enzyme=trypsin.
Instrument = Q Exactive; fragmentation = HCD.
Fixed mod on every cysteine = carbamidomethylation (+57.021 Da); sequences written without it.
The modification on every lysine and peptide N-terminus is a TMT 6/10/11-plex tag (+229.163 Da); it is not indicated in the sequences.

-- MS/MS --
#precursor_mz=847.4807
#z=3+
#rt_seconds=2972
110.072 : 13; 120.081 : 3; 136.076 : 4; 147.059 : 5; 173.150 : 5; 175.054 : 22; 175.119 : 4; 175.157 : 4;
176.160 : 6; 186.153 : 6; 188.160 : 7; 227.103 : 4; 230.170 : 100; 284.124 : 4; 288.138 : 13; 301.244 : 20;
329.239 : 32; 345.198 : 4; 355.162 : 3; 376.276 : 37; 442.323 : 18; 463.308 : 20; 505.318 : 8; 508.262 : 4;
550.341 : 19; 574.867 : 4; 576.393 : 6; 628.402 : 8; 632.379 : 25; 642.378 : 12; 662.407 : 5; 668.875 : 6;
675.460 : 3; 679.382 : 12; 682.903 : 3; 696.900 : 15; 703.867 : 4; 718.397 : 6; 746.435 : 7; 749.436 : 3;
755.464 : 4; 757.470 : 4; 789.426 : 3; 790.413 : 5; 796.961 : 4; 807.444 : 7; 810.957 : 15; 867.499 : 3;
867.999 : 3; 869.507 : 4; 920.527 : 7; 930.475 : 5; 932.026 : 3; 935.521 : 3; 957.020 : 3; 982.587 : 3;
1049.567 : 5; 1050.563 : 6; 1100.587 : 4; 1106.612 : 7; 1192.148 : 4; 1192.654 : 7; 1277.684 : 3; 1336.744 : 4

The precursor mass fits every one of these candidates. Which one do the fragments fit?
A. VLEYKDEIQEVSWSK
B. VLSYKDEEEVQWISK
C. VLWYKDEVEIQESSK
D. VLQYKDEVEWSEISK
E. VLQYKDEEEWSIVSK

Selected: C, VLWYKDEVEIQESSK.

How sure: 99%
Ion assignments: 136.08 Y immonium; 230.17 tag ion; 301.24 a1; 329.24 b1; 376.28 y1; 442.32 b2; 463.31 y2; 550.34 y3; 574.87 b5++; 628.40 b3; 632.38 b6++; 679.38 y4; 696.90 b7++; 746.44 b8++; 789.43 y5-H2O; 790.41 y5-NH3; 807.44 y5; 810.96 b9++; 867.50 b10++; 868.00 b10++ 13C; 920.53 y6; 957.02 y12++; 1049.57 y7; 1050.56 y7 13C; 1277.68 y9